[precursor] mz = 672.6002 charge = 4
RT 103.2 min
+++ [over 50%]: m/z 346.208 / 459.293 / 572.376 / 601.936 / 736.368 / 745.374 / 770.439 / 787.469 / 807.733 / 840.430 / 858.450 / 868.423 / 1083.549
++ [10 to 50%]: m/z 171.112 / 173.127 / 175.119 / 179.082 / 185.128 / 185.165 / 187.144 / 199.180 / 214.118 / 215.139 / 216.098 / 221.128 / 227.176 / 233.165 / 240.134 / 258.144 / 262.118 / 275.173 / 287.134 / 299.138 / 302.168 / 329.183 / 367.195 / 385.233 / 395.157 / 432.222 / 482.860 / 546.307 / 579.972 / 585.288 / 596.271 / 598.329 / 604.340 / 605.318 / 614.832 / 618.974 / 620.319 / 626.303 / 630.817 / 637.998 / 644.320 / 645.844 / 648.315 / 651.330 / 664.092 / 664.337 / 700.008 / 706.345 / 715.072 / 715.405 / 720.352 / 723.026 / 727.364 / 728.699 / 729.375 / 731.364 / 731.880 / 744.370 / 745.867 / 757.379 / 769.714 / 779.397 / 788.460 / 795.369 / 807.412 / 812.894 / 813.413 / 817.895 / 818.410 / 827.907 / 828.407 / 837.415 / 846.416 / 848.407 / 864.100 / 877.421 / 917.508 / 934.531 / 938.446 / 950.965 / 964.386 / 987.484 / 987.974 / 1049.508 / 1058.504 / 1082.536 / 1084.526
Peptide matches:
- ADDKTLTLKTEDGTYTFNTIIAQK, probability 90%
Modifications: none; Formula: C118H191N29O42; Share of listed intensity explained: 38%; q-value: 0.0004; Protein's organism: Enterocloster hominis
Fragment matches: 787.469 -> y7, 736.368 -> y13^2, 459.293 -> y4, 745.374 -> b7, 858.450 -> b8, 868.423 -> b16-H2O^2, 840.430 -> b8-H2O, 346.208 -> y3, 572.376 -> y5, 770.439 -> y7-NH3, 917.508 -> y8-NH3, 644.320 -> b6, 934.531 -> y8, 817.895 -> b15-H2O^2, 727.364 -> b7-H2O, 950.965 -> b17^2, 877.421 -> b16^2, 258.144 -> y2-NH3, 626.303 -> b6-H2O, 275.173 -> y2, 1058.504 -> b19^2, 1049.508 -> b19-H2O^2, 585.288 -> b16^3, 329.183 -> y3-NH3, 385.233 -> y7-H2O^2

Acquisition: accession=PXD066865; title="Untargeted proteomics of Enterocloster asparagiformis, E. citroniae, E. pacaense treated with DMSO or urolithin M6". The sample: material: cell lysate; treatment: vehicle (DMSO); time: 4 h. Proteins were digested with trypsin. Analysis was carried out on Orbitrap Fusion.